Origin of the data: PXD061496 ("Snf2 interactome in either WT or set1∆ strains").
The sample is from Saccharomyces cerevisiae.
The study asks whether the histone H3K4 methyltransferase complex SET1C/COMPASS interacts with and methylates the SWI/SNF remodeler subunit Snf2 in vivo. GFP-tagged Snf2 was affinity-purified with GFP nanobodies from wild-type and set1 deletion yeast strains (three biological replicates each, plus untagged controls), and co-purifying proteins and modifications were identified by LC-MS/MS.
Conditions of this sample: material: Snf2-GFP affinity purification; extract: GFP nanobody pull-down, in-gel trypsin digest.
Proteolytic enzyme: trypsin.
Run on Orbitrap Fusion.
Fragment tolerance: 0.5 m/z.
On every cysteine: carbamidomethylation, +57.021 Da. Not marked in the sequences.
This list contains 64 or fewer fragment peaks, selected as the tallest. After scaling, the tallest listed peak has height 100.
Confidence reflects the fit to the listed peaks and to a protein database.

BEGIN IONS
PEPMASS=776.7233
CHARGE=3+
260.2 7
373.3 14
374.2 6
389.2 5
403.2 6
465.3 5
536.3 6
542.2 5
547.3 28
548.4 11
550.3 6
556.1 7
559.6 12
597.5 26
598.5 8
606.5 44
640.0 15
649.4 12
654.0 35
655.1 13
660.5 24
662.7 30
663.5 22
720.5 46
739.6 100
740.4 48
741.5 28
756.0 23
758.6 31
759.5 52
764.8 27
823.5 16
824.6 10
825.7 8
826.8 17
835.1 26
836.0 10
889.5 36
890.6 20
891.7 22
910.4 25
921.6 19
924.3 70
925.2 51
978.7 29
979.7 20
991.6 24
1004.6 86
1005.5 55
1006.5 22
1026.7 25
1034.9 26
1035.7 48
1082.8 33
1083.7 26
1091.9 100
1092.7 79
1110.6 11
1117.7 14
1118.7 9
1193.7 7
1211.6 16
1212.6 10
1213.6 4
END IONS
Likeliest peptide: no reliable match
Measured neutral mass: 2327.148 Da